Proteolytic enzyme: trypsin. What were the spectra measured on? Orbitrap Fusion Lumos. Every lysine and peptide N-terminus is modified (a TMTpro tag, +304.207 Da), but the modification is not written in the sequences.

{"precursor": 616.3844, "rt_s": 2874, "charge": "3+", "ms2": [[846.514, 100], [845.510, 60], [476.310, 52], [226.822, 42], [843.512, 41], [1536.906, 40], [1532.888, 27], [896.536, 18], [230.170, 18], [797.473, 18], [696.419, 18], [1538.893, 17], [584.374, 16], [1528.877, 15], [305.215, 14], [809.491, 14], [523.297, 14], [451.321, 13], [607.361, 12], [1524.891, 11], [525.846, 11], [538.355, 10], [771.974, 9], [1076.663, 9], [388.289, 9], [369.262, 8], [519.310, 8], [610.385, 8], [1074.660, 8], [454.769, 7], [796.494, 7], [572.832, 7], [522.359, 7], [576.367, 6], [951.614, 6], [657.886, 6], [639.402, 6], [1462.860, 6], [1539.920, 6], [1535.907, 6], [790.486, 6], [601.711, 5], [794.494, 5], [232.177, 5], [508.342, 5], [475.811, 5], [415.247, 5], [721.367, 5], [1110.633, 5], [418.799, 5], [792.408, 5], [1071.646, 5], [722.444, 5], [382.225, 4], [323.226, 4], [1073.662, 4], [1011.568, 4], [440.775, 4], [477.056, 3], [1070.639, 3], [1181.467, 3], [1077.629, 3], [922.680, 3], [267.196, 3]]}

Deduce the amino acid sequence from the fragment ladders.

Neutral mass 1846.131 Da (precursor m/z 616.3844, 3+).

y series, reading in from the C-terminus, initial value water plus a proton (19.018):
y1 451.321: +432.303 = K(+304.21)
y2 538.355: +87.034 = S
y3 639.402: +101.047 = T
y4 696.419: +57.017 = G
y5 797.473: +101.054 = T
y6 896.536: +99.063 = V
y7 1011.568: +115.032 = D
y8 1110.633: +99.065 = V
What is left from the last y ion to MH+: 736.51 = K(+304.21) with the terminal +304.21

The matched peptide reads KVDVTGTSK and has a calculated mass of 1846.135 Da.

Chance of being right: 0.99
Peak annotations: 451.321 (y1) | 538.355 (y2) | 639.402 (y3) | 696.419 (y4) | 797.473 (y5) | 896.536 (y6) | 1011.568 (y7) | 1110.633 (y8) | 369.262 (b1²⁺) | 418.799 (b2²⁺) | 951.614 (b3) | 476.310 (b3²⁺) | 525.846 (b4²⁺) | 576.367 (b5²⁺) | 610.385 (precursor-H2O³⁺) | 305.215 (whole tag)